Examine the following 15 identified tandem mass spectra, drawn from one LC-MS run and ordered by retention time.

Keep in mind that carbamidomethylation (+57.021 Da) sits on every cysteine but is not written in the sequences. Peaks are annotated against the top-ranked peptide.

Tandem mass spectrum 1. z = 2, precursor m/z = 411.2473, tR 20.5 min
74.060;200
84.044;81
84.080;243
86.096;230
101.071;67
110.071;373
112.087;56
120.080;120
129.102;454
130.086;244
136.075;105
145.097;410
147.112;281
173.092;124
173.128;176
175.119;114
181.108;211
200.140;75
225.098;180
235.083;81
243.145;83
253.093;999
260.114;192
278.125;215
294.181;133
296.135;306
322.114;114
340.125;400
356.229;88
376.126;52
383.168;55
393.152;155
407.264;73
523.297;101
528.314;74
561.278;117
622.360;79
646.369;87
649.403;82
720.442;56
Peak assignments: 129.102 y1-18; 145.097 a2; 147.112 y1; 130.086 y1-17; 84.080 imm. K-17; 86.096 imm. L/I; 74.060 a1; 294.181 y2; 173.092 b2; 120.080 imm. F; 356.229 NKI internal; 649.403 y5; 528.314 b5; 407.264 y3; 720.442 y6
ID: TANKIFK, firm
Intensity explained: 39%; Bond coverage: 5 of 6

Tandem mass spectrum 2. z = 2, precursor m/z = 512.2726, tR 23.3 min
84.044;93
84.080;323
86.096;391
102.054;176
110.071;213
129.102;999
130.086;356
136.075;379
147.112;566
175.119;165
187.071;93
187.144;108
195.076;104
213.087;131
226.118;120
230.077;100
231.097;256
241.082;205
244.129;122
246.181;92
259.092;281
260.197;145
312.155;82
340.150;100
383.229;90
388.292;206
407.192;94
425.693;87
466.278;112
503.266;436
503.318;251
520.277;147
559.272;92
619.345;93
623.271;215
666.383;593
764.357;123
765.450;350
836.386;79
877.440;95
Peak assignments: 129.102 y1-18; 666.383 y5; 147.112 y1; 503.266 precursor-18^2; 86.096 imm. L/I; 136.075 imm. Y; 130.086 y1-17; 765.450 y6; 84.080 imm. K-17; 259.092 b2; 231.097 a2; 503.318 y4; 388.292 y3; 241.082 b2-18; 102.054 a1; 520.277 YDKI internal; 260.197 y2; 244.129 DK internal; 340.150 b3-18; 407.192 YDK internal; 84.044 imm. E-18; 383.229 y6^2
ID: EEVYDKIK, firm
Intensity explained: 76%; Bond coverage: 6 of 7

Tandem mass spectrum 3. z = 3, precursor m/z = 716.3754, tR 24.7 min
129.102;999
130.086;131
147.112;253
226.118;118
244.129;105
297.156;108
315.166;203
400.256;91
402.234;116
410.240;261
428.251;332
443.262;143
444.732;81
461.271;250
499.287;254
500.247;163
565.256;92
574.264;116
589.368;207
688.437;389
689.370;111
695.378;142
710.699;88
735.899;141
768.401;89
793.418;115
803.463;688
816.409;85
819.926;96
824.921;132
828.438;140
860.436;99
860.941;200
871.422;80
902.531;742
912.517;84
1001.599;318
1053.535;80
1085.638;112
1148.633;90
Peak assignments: 129.102 y1-18; 902.531 y9; 803.463 y8; 688.437 y7; 428.251 b4; 1001.599 y10; 410.240 b4-18; 499.287 b5; 147.112 y1; 461.271 y5; 589.368 y6; 315.166 b3; 860.941 y17^2 M+1; 500.247 b10^2; 443.262 y5-18; 828.438 y17-64^2; 824.921 y16^2; 130.086 y1-17; 402.234 y8^2; 297.156 b3-18; 244.129 DK internal; 860.436 y17^2; 565.256 b11-17^2; 400.256 a4; 1148.633 y11; 710.699 precursor-17^3; 816.409 y16-17^2; 871.422 b9
ID: ADKLANGSNQM(+15.99)VVDVKGTGVK, firm
Intensity explained: 84%; Bond coverage: 12 of 20

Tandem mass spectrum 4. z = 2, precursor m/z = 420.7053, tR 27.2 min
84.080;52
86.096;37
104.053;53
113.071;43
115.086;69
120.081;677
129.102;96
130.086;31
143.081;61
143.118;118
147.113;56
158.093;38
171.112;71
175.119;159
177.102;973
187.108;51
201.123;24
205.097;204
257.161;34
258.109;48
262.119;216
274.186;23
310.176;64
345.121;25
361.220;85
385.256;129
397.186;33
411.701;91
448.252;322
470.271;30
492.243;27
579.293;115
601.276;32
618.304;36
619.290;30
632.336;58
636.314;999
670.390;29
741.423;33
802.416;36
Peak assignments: 636.314 y6; 177.102 a2; 120.081 imm. F; 448.252 y4; 262.119 b3; 205.097 b2; 175.119 y1; 579.293 y5; 411.701 precursor-18^2; 361.220 y3; 104.053 imm. M; 187.108 SV internal; 158.093 y1-17; 618.304 y6-18; 257.161 y2-17; 619.290 y6-17; 274.186 y2
ID: GFGMSSVR, firm
Intensity explained: 77%; Bond coverage: 6 of 7

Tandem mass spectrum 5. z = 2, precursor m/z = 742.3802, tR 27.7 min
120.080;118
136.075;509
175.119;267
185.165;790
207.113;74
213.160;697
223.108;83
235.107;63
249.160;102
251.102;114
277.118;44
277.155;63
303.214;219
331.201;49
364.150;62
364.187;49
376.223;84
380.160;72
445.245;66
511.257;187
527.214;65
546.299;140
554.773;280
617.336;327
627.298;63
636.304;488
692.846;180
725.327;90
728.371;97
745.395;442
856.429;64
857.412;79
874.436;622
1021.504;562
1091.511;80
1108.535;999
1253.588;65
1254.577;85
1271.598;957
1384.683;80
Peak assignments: 1108.535 y9; 1271.598 y10; 185.165 a2; 213.160 b2; 874.436 y7; 1021.504 y8; 136.075 imm. Y; 636.304 y10^2; 745.395 y6; 617.336 y5; 554.773 y9^2; 175.119 y1; 303.214 y2; 511.257 y8^2; 692.846 y11^2; 546.299 y4; 120.080 imm. F; 251.102 YS internal; 249.160 LY-28 internal; 728.371 y6-17; 1254.577 y10-17; 376.223 b3; 223.108 YS-28 internal; 1384.683 y11; 1091.511 y9-17; 857.412 y7-17; 207.113 SF-28 internal; 445.245 b4-18; 527.214 YSFE internal; 1253.588 y10-18; 856.429 y7-18; 235.107 SF internal; 277.155 LY internal; 627.298 y10-18^2; 364.150 SFE internal; 364.187 LYS internal; 277.118 FE internal
ID: VLYSFEQANEKR, firm
Intensity explained: 98%; Bond coverage: 10 of 11

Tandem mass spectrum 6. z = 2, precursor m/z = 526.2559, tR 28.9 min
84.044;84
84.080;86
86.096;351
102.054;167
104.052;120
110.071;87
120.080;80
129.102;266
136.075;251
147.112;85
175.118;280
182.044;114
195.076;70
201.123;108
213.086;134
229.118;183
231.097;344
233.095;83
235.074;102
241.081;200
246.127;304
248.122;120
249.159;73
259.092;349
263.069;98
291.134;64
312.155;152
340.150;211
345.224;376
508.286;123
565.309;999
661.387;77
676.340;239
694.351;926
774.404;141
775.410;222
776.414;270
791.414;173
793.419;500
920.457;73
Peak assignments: 565.309 y5; 694.351 y6; 793.419 y7; 345.224 y3; 86.096 imm. L/I; 259.092 b2; 231.097 a2; 175.118 y1; 136.075 imm. Y; 676.340 y6-18; 775.410 y7-18; 340.150 b3-18; 241.081 b2-18; 229.118 EV internal; 102.054 a1; 508.286 y4; 201.123 EV-28 internal; 84.044 imm. E-18
ID: EEVEGYGLR, firm
Intensity explained: 68%; Bond coverage: 6 of 8

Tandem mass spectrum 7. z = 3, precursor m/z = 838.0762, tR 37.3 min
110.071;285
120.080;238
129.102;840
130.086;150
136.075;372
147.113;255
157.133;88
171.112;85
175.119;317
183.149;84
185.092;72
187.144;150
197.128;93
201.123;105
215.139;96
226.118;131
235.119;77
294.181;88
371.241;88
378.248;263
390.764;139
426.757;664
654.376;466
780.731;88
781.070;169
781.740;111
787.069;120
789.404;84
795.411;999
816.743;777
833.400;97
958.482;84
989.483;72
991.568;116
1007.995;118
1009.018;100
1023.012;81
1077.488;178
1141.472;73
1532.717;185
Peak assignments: 816.743 precursor-64^3; 426.757 b7^2; 654.376 b12^2; 175.119 y1; 120.080 imm. F; 187.144 a2; 991.568 b9-17; 215.139 b2; 197.128 b2-18; 371.241 b3; 958.482 b17^2; 1141.472 y9-64
ID: TIRPLRDGVIADFTACEQM(+15.99)M(+15.99)R, good
Intensity explained: 37%; Bond coverage: 6 of 20

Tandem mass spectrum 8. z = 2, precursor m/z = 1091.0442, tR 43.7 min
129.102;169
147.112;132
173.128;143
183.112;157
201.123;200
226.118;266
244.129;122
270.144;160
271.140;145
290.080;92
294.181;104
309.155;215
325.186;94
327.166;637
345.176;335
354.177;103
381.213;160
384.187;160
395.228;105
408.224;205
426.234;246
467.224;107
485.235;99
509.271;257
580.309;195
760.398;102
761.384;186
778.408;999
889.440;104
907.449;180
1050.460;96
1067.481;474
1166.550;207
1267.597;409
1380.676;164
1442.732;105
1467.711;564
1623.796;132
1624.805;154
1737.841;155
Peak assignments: 778.408 y7; 327.166 b4-18; 1467.711 y13; 1067.481 y9; 1267.597 y11; 345.176 b4; 226.118 b3-18; 509.271 y4; 426.234 b5-18; 1166.550 y10; 201.123 VT internal; 580.309 y5; 761.384 y7-17; 907.449 y8; 129.102 y1-18; 1380.676 y12; 270.144 PTA internal; 384.187 PTAN internal; 183.112 VT-18 internal; 1737.841 y16; 1624.805 y15 M+1; 271.140 VNG internal; 173.128 VT-28 internal; 147.112 y1; 1623.796 y15; 244.129 b3; 395.228 y3; 294.181 y2; 889.440 y8-18; 760.398 y7-18; 485.235 PTANT internal; 1050.460 y9-17; 290.080 CE internal
ID: GSVTVNGVSLTVCEPTANTFK, firm
Intensity explained: 89%; Bond coverage: 16 of 20

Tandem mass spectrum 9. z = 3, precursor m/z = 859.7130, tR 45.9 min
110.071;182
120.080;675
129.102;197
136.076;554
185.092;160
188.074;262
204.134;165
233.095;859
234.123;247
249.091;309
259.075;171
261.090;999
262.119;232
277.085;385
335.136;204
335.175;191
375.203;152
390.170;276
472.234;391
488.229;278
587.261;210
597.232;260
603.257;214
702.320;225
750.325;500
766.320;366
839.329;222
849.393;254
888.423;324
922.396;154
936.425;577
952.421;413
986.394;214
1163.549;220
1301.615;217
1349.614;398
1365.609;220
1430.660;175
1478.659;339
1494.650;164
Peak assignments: 120.080 imm. F; 936.425 y8; 136.076 imm. Y; 750.325 y6; 1349.614 y12; 472.234 y4; 277.085 b2; 1478.659 y13; 249.091 a2; 390.170 b3; 849.393 y7; 234.123 NF-28 internal; 262.119 NF internal; 839.329 b7; 1163.549 y10; 986.394 b8; 587.261 y5; 335.136 GYN internal; 129.102 y1-18; 335.175 y3; 110.071 imm. H; 259.075 b2-18; 204.134 y2; 922.396 b8-64; 375.203 NFI internal
ID: M(+15.99)ELDGYNFIEGENLSVYDHMGK, firm
Intensity explained: 59%; Bond coverage: 14 of 21

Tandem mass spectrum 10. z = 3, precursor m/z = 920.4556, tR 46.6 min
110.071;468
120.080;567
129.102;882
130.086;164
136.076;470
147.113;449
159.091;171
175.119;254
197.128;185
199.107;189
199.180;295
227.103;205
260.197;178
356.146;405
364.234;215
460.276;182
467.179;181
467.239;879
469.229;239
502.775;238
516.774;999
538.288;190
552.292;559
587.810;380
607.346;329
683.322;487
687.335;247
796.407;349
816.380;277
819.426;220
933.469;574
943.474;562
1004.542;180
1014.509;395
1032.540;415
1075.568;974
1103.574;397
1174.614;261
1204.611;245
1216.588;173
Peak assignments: 516.774 b9^2; 1075.568 y9; 129.102 y1-18; 467.239 b8^2; 933.469 b8; 120.080 imm. F; 552.292 b10^2; 110.071 imm. H; 147.113 y1; 1032.540 b9; 356.146 EPE internal; 1103.574 b10; 587.810 b11^2; 607.346 y5; 199.180 a2; 1174.614 b11; 687.335 PEEIFA internal; 1204.611 y10; 469.229 PEEI internal; 819.426 b7; 364.234 b3; 227.103 EP internal; 538.288 y9^2; 199.107 EP-28 internal; 460.276 y4; 1004.542 a9; 260.197 y2; 130.086 y1-17
ID: LIHHNGFNVAAM(+15.99)SFEPEEIFAEIK, firm
Intensity explained: 75%; Bond coverage: 12 of 23

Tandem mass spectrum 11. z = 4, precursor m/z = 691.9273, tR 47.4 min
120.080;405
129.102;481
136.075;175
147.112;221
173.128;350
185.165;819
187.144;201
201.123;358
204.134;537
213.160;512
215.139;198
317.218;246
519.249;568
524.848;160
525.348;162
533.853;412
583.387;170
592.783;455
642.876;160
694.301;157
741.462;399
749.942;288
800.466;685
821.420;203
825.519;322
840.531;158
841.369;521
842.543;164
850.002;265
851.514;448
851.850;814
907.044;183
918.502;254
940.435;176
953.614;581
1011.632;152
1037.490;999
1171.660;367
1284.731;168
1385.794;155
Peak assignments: 185.165 a2; 851.850 y23^3 M+1; 800.466 y15^2; 953.614 b8; 204.134 y2; 213.160 b2; 129.102 y1-18; 851.514 y23^3; 533.853 b9^2; 1171.660 y11; 825.519 b7; 749.942 y14^2; 850.002 y16^2; 317.218 y3; 147.112 y1; 187.144 TL-28 internal; 215.139 TL internal; 583.387 b10^2; 525.348 b9-18^2 M+1; 524.848 b9-18^2; 642.876 y12^2; 1385.794 y13; 1011.632 y10
ID: IVIERTLKLVTITICTARPGIVIGK, firm
Intensity explained: 59%; Bond coverage: 13 of 24
Likely also present: SIFPVFCVCAGK (2+, m/z 692.84): 201.123 b2; 694.301 y6; 841.369 y7; 940.435 y8; 1037.490 y9

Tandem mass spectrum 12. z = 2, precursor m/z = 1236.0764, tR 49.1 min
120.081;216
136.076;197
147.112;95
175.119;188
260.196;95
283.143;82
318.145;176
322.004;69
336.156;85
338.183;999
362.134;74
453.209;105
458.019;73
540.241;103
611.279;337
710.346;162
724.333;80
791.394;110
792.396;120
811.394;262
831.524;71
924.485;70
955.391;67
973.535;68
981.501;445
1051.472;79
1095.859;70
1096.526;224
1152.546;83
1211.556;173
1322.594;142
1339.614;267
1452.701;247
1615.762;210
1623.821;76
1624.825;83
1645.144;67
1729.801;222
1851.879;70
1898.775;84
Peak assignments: 338.183 y2; 981.501 y9; 611.279 y5; 1339.614 y12; 811.394 y7; 1452.701 y13; 1096.526 y10; 1729.801 y15; 120.081 imm. F; 1615.762 y14; 136.076 imm. Y; 175.119 y1; 318.145 b3-18; 1211.556 y11; 710.346 y6; 1322.594 y12-17; 453.209 y3; 540.241 y4; 336.156 b3; 724.333 b7-18; 924.485 y8
ID: STFYGSVNYLQDDGITVASDYR, firm
Intensity explained: 76%; Bond coverage: 16 of 21

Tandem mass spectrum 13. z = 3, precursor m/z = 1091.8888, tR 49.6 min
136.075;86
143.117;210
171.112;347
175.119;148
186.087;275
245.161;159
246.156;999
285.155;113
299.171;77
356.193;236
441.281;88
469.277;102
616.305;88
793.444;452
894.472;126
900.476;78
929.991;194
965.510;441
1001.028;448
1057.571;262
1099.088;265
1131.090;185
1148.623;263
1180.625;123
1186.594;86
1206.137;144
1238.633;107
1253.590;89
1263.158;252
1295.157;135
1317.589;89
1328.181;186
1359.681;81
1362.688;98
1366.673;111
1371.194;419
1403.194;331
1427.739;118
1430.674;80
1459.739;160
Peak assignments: 246.156 y2; 793.444 y15^2; 1001.028 y20^2; 965.510 y19^2; 1371.194 y27-64^2; 171.112 b2; 1403.194 y27^2; 186.087 GQ internal; 1099.088 y22-64^2; 1148.623 y23-64^2; 1057.571 y21^2; 1263.158 y25-64^2; 356.193 b4; 143.117 a2; 929.991 y18^2; 1131.090 y22^2; 1459.739 y28^2; 175.119 y1; 1295.157 y25^2; 894.472 y17^2; 1180.625 y23^2; 1427.739 y28-64^2; 285.155 VGQ internal; 469.277 b5; 616.305 y6; 441.281 a5; 1186.594 y11-17; 1359.681 y26^2; 299.171 GQI internal
ID: AVGQISENDVM(+15.99)LAAASDAVIVGFQVRPSADAR, firm
Intensity explained: 85%; Bond coverage: 16 of 31

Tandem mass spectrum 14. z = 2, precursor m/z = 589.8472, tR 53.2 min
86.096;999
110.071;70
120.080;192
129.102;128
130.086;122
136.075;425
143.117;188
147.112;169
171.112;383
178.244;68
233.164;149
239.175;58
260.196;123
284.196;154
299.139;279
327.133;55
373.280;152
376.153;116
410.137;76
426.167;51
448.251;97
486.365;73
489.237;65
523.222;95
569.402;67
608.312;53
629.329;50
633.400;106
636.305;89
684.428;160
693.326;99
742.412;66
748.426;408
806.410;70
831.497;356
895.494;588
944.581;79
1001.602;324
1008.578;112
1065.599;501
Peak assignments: 86.096 imm. L/I; 895.494 y7; 1065.599 y9; 748.426 y6; 171.112 b2; 831.497 y7-64; 1001.602 y9-64; 120.080 imm. F; 143.117 a2; 147.112 y1; 684.428 y6-64; 284.196 b3; 373.280 y3; 129.102 y1-18; 260.196 y2; 130.086 y1-17; 376.153 DM(+15.99)I internal; 1008.578 y8; 633.400 y5; 693.326 b6; 448.251 y7^2; 523.222 LFDM(+15.99) internal; 944.581 y8-64; 410.137 FDM(+15.99) internal; 486.365 y4; 806.410 b7; 569.402 y5-64; 742.412 b7-64; 489.237 DM(+15.99)IL internal; 629.329 b6-64
ID: IGLFDM(+15.99)ILLK, firm
Intensity explained: 83%; Bond coverage: 9 of 9

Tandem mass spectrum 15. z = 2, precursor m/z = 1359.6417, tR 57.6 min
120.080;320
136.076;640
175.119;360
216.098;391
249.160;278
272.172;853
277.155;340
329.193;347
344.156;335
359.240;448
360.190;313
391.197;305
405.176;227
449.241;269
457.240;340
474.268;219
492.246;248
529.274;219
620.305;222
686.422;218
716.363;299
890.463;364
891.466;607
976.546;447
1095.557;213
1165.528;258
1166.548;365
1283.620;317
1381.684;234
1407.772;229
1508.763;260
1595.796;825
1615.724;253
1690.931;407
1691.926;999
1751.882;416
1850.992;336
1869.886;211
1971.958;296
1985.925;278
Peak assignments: 136.076 imm. Y; 359.240 y3; 1751.882 y16; 175.119 y1; 457.240 y4-17; 120.080 imm. F; 391.197 GYGI internal; 1971.958 y18; 474.268 y4; 686.422 y6
ID: GYDTFYGYGISTNTTDEFVIDLAR, good
Intensity explained: 25%; Bond coverage: 6 of 23

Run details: The origin of the sample is Prevotella intermedia ATCC 25611 = DSM 20706. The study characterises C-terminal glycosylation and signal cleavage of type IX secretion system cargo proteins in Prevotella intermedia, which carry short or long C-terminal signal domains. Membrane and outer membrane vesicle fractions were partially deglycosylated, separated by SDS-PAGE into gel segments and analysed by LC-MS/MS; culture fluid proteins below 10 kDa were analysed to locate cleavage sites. Sample conditions: strain: ATCC 25611; medium: brain-heart infusion and tryptic soy broth with hemin, vitamin K and cysteine; time: 24 h growth. The protease used was trypsin. The instrument was Orbitrap Fusion Lumos.